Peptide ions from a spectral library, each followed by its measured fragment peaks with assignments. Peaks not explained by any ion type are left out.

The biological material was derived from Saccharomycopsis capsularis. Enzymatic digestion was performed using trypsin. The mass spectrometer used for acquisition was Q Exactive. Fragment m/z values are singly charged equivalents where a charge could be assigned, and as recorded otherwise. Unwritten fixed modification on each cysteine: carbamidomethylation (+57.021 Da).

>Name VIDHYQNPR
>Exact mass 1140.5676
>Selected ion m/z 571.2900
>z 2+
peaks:
mz = 101.0710 rel = 12 label = imm. Q
mz = 110.0711 rel = 48 label = imm. H
mz = 136.0752 rel = 32 label = imm. Y
mz = 175.1185 rel = 16 label = y1
mz = 185.1643 rel = 56 label = a2
mz = 213.1587 rel = 8 label = b2
mz = 225.0970 rel = 14 label = int. DH-CO
mz = 243.1071 rel = 20 label = int. QN
mz = 253.0917 rel = 35 label = int. DH
mz = 255.1454 rel = 16 label = y2-NH3
mz = 272.1708 rel = 20 label = y2
mz = 292.1284 rel = 8 label = int. YQ
mz = 386.2125 rel = 13 label = y3
mz = 416.1527 rel = 5 label = int. DHY
mz = 456.2100 rel = 10 label = y7-H2O^2
mz = 465.2092 rel = 31 label = y7^2
mz = 514.2715 rel = 39 label = y4
mz = 562.2795 rel = 3 label = parent-H2O^2
mz = 677.3329 rel = 84 label = y5
mz = 814.3917 rel = 100 label = y6
mz = 929.4177 rel = 53 label = y7
mz = 1042.5056 rel = 27 label = y8
mz = 1141.5750 rel = 50 label = parent
Confidence in the match: secure

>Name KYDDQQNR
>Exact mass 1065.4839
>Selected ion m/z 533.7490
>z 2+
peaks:
mz = 101.0712 rel = 5 label = imm. Q
mz = 101.1076 rel = 10 label = a1
mz = 112.0874 rel = 6 label = imm. R-NH3
mz = 136.0753 rel = 19 label = imm. Y
mz = 158.0929 rel = 7 label = y1-NH3
mz = 175.1187 rel = 31 label = y1
mz = 274.1549 rel = 10 label = b2-H2O
mz = 289.1623 rel = 6 label = y2
mz = 417.2213 rel = 8 label = y3
mz = 522.2195 rel = 3 label = b4
mz = 527.2701 rel = 6 label = y4-H2O
mz = 528.2560 rel = 6 label = y4-NH3
mz = 545.2772 rel = 64 label = y4
mz = 643.2771 rel = 3 label = y5-NH3
mz = 660.3049 rel = 46 label = y5
mz = 758.3083 rel = 7 label = y6-NH3
mz = 775.3311 rel = 95 label = y6
mz = 920.3868 rel = 2 label = y7-H2O
mz = 921.3752 rel = 6 label = y7-NH3
mz = 938.3950 rel = 100 label = y7
Confidence in the match: secure

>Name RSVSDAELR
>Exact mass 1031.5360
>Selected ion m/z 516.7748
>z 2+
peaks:
mz = 102.0554 rel = 3 label = imm. E
mz = 112.0872 rel = 2 label = imm. R-NH3
mz = 157.1084 rel = 3 label = y1-H2O
mz = 158.0924 rel = 5 label = y1-NH3
mz = 175.1189 rel = 15 label = y1
mz = 227.1139 rel = 2 label = b2-NH3
mz = 271.1762 rel = 3 label = y2-NH3
mz = 288.2027 rel = 28 label = y2
mz = 488.2818 rel = 9 label = y4
mz = 507.7687 rel = 2 label = parent-H2O^2
mz = 528.2424 rel = 3 label = b5-NH3
mz = 545.2648 rel = 12 label = b5
mz = 616.3022 rel = 4 label = b6
mz = 690.3407 rel = 3 label = y6
mz = 717.3553 rel = 6 label = a7
mz = 728.3220 rel = 3 label = b7-NH3
mz = 745.3463 rel = 17 label = b7
mz = 789.4028 rel = 2 label = y7
mz = 858.4304 rel = 2 label = b8
mz = 876.4377 rel = 5 label = y8
mz = 1032.5431 rel = 100 label = parent
Confidence in the match: secure

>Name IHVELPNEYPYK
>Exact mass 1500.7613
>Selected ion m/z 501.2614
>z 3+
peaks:
mz = 102.0551 rel = 11 label = imm. E
mz = 110.0713 rel = 42 label = imm. H
mz = 129.1017 rel = 46 label = y1-H2O
mz = 130.0859 rel = 28 label = y1-NH3
mz = 136.0752 rel = 96 label = imm. Y
mz = 147.1122 rel = 50 label = y1
mz = 201.1233 rel = 12 label = int. VE-CO
mz = 209.1385 rel = 8 label = int. HV-CO
mz = 212.1031 rel = 25 label = int. PN
mz = 223.1542 rel = 7 label = a2
mz = 229.1181 rel = 9 label = int. VE
mz = 233.1272 rel = 43 label = int. YP-CO
mz = 237.1340 rel = 12 label = int. HV
mz = 251.1494 rel = 83 label = b2
mz = 261.1224 rel = 26 label = int. YP
mz = 310.1744 rel = 31 label = y2
mz = 350.2160 rel = 31 label = b3
mz = 407.2269 rel = 100 label = y3
mz = 479.2606 rel = 91 label = b4
mz = 564.3495 rel = 11 label = a5
mz = 570.2908 rel = 25 label = y4
mz = 592.3427 rel = 55 label = b5
mz = 910.4264 rel = 18 label = y7
Confidence in the match: secure